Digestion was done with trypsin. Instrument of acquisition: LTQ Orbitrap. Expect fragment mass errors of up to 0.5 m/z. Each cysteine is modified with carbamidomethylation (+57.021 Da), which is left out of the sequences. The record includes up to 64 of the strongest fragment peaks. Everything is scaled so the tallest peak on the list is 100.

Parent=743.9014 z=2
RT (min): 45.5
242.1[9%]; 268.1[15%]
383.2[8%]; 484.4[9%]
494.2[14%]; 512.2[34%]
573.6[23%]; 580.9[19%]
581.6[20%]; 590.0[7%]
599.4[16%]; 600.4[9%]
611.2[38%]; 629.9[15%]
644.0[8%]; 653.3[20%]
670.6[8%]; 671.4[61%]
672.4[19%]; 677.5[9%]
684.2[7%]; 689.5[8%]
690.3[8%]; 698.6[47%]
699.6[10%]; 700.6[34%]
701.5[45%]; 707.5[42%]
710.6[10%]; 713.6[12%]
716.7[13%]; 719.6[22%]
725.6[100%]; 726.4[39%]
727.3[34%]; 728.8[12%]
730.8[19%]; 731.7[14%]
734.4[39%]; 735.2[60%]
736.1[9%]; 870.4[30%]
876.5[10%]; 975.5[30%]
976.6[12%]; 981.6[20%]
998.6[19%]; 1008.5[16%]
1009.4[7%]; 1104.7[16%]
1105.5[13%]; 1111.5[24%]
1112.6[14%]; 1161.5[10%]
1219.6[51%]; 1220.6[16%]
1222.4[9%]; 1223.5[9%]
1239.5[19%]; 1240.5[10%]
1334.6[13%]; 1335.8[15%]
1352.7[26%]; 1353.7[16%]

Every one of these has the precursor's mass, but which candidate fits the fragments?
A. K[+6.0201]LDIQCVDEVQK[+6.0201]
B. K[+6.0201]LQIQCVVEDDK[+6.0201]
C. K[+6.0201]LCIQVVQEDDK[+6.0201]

Candidate B: K[+6.0201]LQIQCVVEDDK[+6.0201]. Count the b and y ions that match: 3 for A, 15 for B and 9 for C.

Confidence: 99%
Fragment matches:
735.2,parent-H2O 2+
1219.6,b10
611.2,y5
512.2,y4
975.5,b8
870.4,y7
1352.7,y11
1111.5,y9
1239.5,y10
998.6,y8
1104.7,b9
1353.7,y11 isotope
599.4,b5-H2O
1220.6,b10 isotope
268.1,y2
1112.6,y9 isotope
494.2,y4-H2O
1334.6,b11
1105.5,b9 isotope
976.6,b8 isotope
1240.5,y10 isotope
876.5,b7
383.2,y3